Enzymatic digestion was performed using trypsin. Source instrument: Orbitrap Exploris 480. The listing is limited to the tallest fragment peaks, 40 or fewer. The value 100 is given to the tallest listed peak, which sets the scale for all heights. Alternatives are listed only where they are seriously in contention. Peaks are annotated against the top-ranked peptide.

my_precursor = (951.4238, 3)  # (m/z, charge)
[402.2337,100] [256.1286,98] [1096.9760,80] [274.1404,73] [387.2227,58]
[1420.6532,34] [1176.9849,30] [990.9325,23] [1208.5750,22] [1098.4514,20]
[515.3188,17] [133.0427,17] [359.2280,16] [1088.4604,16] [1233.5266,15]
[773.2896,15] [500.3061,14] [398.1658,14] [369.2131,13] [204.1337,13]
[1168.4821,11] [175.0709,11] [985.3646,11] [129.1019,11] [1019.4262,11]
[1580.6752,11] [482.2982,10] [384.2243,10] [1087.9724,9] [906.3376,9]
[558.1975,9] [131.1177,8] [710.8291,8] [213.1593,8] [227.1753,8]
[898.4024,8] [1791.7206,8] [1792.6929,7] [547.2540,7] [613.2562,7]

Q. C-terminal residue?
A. The residue is lysine (K).

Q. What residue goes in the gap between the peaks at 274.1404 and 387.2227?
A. Spacing 113.0823 -> leucine or isoleucine (L/I), residue mass 113.0841.

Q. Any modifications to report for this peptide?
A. Yes, the peptide carries carbamidomethylation on C6, carbamidomethylation on C13, carbamidomethylation on C19 and carbamidomethylation on C20.

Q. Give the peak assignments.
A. y(4) = 402.2337 | b(3)-18 = 256.1286 | y(20)(2+) = 1096.9760 | b(3) = 274.1404 | b(4) = 387.2227 | y(13) = 1420.6532 | y(21)(2+) = 1176.9849 | y(18)(2+) = 990.9325 | y(11) = 1208.5750 | y(5) = 515.3188 | imm. C(cam) = 133.0427 | a(4) = 359.2280 | y(20)-17(2+) = 1088.4604 | y(22)(2+) = 1233.5266 | b(5) = 500.3061 | PDGQ internal = 398.1658 | b(4)-18 = 369.2131 | y(2) = 204.1337 | y(21)-17(2+) = 1168.4821 | b(2) = 175.0709 | y(1)-18 = 129.1019 | y(14) = 1580.6752 | b(5)-18 = 482.2982 | y(4)-18 = 384.2243 | y(20)-18(2+) = 1087.9724 | y(13)(2+) = 710.8291 | VI internal = 213.1593 | IL internal = 227.1753 | PDGQSQ internal = 613.2562

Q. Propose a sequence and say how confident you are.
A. SSVILC[+57.0215]PDGQSQC[+57.0215]PDGSTC[+57.0215]C[+57.0215]KLPTGK
Match confidence: 99%

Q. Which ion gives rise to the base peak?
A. Peak at m/z 402.2337, assigned y(4): the last 4 residues (PTGK), charge 1+.

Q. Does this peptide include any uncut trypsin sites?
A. The missed-cleavage count is 1, with no cut after K21.

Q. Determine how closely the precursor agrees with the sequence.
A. The m/z calculates to 951.4276, so the error is -4.0 ppm.

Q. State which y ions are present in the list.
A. y2, y4, y5, y11, y13, y14, y18, y20, y21 and y22.